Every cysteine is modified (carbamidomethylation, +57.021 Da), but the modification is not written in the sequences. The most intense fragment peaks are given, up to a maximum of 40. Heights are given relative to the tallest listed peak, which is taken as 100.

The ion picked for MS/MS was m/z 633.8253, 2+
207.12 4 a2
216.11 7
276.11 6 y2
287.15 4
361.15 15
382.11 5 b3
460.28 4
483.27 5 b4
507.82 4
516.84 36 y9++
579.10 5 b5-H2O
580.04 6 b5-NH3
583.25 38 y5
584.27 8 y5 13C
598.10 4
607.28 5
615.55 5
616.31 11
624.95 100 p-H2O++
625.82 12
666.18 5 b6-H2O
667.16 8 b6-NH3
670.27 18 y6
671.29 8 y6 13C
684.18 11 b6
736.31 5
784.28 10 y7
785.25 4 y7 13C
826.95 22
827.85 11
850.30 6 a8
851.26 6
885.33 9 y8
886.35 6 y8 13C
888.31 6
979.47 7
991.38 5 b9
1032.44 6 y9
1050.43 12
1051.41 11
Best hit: AYFTNSPPITR (99%)
PTMs: none | Formula: C58H87N15O17 | Matched intensity: 67% | Cleavages seen: 6 of 10 | Source protein: Uncharacterized protein (PIBRA_LOCUS11085, A0A9P0TTM9) | Protein positions: 60-70 | Neutral mass: 1265.636 Da | Order not fixed by the main ion series: A1-Y2, P7-I9, T10-R11

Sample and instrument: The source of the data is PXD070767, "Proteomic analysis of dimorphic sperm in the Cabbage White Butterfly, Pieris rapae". Source organism: Pieris rapae rapae. Sperm from ejaculatory duct separated by panning in PBS with protease inhibitor, pelleted; tryptic peptides on 50 cm PepMap C18, 240 min gradient, Orbitrap Fusion Lumos DDA positive mode, CID MS2; label-free quantification in Proteome Discoverer 2.4. The sample: health: wild-caught adult male. Enzymatic digestion was performed using trypsin. Fragmentation was carried out by CID, with Orbitrap Fusion Lumos as the instrument. Fragment masses are of low resolution, good to about 0.5 m/z.